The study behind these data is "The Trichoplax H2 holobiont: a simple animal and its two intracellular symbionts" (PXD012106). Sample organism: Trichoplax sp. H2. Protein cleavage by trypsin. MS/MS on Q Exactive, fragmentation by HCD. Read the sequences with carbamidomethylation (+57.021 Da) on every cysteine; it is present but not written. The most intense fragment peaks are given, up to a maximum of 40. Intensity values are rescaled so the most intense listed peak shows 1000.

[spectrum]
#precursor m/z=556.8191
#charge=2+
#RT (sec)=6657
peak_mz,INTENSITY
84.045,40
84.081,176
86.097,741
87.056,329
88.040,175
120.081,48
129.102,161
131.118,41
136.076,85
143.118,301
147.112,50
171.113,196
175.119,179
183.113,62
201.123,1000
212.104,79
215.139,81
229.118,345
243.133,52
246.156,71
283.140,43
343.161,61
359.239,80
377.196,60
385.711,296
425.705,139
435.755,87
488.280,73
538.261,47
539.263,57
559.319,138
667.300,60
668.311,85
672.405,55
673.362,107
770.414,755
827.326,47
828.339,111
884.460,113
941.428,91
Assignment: IEPTAVANVAK [high, 90%]
Modified residues: none
Calculated monoisotopic mass: 1111.6237 Da
Error: -0.1 ppm
Bond coverage: 3 of 10
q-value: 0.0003
Protein match: hydroxymethylglutaryl-CoA lyase (TRIADDRAFT_61193, B3SAA4)
Location: 152-162
Neutral mass: 1111.624 Da
Stretches of unproven order: I1-E2, P3-T4, A5-A10
Interpreted peaks: 147.11 (y1 +K) | 672.41 (y7) | 435.76 (y9 2+ +PT) | 243.13 (b2 +IE) | 129.10 (y1-H2O) | 201.12 (y2-NH3) | 215.14 (a2) | 84.05 (imm E-H2O) | 84.08 (imm K-NH3) | 86.10 (imm L/I) | 87.06 (imm N)
Further peaks fit a co-eluting peptide: DLNPNAEIAR (2+), giving 175.12 (y1) | 229.12 (b2) | 246.16 (y2) | 343.16 (b3) | 359.24 (y3) | 488.28 (y4) | 559.32 (y5) | 673.36 (y6) | 770.41 (y7) | 884.46 (y8)